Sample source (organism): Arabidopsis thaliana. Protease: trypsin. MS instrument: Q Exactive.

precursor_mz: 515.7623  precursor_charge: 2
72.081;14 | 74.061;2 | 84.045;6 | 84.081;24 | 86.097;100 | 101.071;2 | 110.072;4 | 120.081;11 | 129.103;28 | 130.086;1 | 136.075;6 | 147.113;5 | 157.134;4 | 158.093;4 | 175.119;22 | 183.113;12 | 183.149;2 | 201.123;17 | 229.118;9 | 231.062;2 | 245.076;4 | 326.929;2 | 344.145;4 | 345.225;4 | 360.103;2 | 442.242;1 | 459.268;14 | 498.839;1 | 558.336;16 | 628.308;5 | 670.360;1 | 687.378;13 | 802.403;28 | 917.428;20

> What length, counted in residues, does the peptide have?
9 residues in total.

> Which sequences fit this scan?
  LDDEVNGLR | 99%

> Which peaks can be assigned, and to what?
175.119 is y1; 345.225 is y3; 459.268 is y4; 558.336 is y5; 687.378 is y6; 802.403 is y7; 917.428 is y8; 229.118 is b2; 344.145 is b3; 158.093 is y1-NH3; 442.242 is y4-NH3; 201.123 is a2; 231.062 is int. DD; 245.076 is int. DE; 360.103 is int. DDE; 72.081 is imm. V; 84.045 is imm. E-H2O; 86.097 is imm. L/I

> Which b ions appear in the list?
b2 and b3.

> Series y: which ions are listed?
y1, y3, y4, y5, y6, y7 and y8.

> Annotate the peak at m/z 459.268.
For m/z 459.268, the assignment is y4: the last 4 residues (NGLR), charge 1+.